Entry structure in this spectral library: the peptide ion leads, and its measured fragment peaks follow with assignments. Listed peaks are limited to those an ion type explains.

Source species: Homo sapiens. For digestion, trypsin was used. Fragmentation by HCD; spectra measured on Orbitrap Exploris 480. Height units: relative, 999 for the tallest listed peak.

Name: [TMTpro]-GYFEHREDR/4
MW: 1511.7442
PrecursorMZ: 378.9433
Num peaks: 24
110.071 321 immonium H
112.087 49 immonium R-NH3
120.081 361 immonium F
136.076 999 immonium Y
157.108 26 y1-H2O
158.092 41 y1-NH3
175.119 405 y1
286.153 20 internal RE
290.146 45 y2
294.167 49 internal HR
305.214 162 tag ion
334.241 36 a1
348.164 40 y5-NH3++
356.678 128 y5++
362.236 251 b1
401.178 19 y3-H2O
412.194 23 y6-H2O++
419.188 26 y3
421.199 63 y6++
494.733 66 y7++
497.304 49 a2
525.299 60 b2
538.238 19 internal HRED
558.263 21 y4-NH3
Match probability: 99%

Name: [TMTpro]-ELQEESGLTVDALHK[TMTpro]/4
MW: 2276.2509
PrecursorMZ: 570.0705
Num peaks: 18
110.071 267 immonium H
294.693 190 y2++
305.214 277 tag ion
316.150 74 internal TVD
434.257 648 b1
444.267 65 y5++
451.320 999 y1
493.801 51 y6++
519.346 59 a2
544.325 109 y7++
547.341 478 b2
588.379 354 y2
647.405 54 a3
675.399 285 b3
701.461 69 y3
772.500 53 y4
804.442 120 b4
887.526 89 y5
Match probability: 99%

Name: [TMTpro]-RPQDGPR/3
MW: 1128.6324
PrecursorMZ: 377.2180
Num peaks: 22
112.087 216 immonium R-NH3
155.081 46 internal GP
157.108 38 y1-H2O
158.092 107 y1-NH3
175.119 399 y1
226.118 77 internal PQ
231.161 73 b1++
255.145 100 y2-NH3
272.171 51 y2
305.214 132 tag ion
312.166 111 y3-NH3
326.656 49 y6-NH3++
329.193 999 y3
335.169 60 y6++
341.145 87 internal PQD
343.717 45 b3++
401.230 162 b4++
429.741 190 b5++
444.220 105 y4
555.251 104 y5-NH3
572.278 61 y5
669.331 477 y6
Match probability: 99%

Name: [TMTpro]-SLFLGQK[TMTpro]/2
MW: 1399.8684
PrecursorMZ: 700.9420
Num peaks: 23
120.081 54 immonium F
233.165 44 internal LF-CO
261.160 60 internal LF
305.214 417 tag ion
364.251 140 a1
392.246 787 b1
451.320 559 y1
477.335 220 a2
487.319 119 b2-H2O
505.330 641 b2
562.351 62 y2-NH3
579.378 233 y2
624.404 323 a3
636.400 815 y3
652.399 999 b3
737.490 145 a4
749.484 382 y4
765.482 521 b4
822.505 230 b5
896.551 250 y5
922.566 72 a6
950.564 196 b6
1009.637 139 y6
Match probability: 99%